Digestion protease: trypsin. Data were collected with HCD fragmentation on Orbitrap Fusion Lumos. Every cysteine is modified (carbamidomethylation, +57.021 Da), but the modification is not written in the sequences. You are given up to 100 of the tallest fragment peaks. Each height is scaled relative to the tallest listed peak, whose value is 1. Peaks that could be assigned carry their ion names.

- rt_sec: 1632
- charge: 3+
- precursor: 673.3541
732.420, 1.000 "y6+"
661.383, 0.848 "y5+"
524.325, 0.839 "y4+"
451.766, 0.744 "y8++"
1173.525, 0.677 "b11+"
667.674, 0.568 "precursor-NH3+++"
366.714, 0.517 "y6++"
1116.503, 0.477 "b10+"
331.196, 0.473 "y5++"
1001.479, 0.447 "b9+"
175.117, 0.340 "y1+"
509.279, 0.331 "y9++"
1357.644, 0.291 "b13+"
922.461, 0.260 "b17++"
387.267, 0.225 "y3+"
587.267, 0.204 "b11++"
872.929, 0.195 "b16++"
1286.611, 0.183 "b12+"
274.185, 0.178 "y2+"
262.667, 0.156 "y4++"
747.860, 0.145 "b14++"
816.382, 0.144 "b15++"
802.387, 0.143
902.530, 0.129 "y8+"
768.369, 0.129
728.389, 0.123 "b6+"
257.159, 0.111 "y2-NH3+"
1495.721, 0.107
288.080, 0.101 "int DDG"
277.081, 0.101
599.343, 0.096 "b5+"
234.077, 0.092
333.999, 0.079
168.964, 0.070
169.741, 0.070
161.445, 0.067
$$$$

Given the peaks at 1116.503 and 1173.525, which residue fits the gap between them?
The step is 57.022; glycine (G) has residue mass 57.021 and matches it.

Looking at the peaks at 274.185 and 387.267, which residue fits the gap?
It works out to 113.082, which fits leucine or isoleucine (L/I) (residue mass 113.084).

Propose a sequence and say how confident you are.
LTLRDESADDGIAHHLVR (confidence 99%)

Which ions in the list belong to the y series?
y1, y2, y3, y4, y5, y6, y8 and y9.

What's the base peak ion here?
Identity of m/z 732.420: y6+ - the last 6 residues (AHHLVR), charge 1+.

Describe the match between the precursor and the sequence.
Error in ppm: +3.2 (calculated m/z 673.3520).